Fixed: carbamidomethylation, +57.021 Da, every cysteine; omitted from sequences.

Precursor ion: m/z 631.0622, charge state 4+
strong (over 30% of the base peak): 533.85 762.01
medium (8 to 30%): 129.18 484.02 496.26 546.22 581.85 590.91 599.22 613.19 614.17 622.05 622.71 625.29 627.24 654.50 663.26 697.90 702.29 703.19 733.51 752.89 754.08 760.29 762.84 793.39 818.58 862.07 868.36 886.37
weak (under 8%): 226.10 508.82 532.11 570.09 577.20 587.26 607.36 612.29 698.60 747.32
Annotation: [(226.10, "b3-H2O"), (546.22, "y16+++"), (607.36, "y18+++"), (654.50, "y12++"), (697.90, "y13++"), (702.29, "b8"), (733.51, "y14++"), (752.89, "y15-H2O++"), (760.29, "y23+++"), (762.01, "y15++"), (793.39, "b17++ or y24+++"), (818.58, "y16++"), (862.07, "y17++"), (868.36, "b10-H2O"), (886.37, "b10")]
Candidate: GSVGEKGSPSLGASPHHSSTGEEKAK
P(correct): 0.90
Modifications: none | Formula: C104H169N33O40 | Monoisotopic mass: 2520.2205 Da | Protein: Rab11 family-interacting protein 5 (Rab11fip5, Q8R361) | Protein's organism: Mus musculus | Measured neutral mass: 2520.220 Da | Order taken from the database: G1-V3, G4-S8, P15-K26

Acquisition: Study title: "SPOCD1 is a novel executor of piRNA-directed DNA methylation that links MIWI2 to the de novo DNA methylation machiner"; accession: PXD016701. In terms of species, the sample is from Mus musculus. Experimental condition: material: foetal testis; time: embryonic day 16.5; genotype: Spocd1 HA-tagged (Spocd1HA/+); treatment: benzonase; extract: anti-HA immunoprecipitation. For digestion, trypsin was used. Peptides were fragmented with HCD and the spectra were recorded on Orbitrap Fusion Lumos. Fragment tolerance: 0.5 m/z.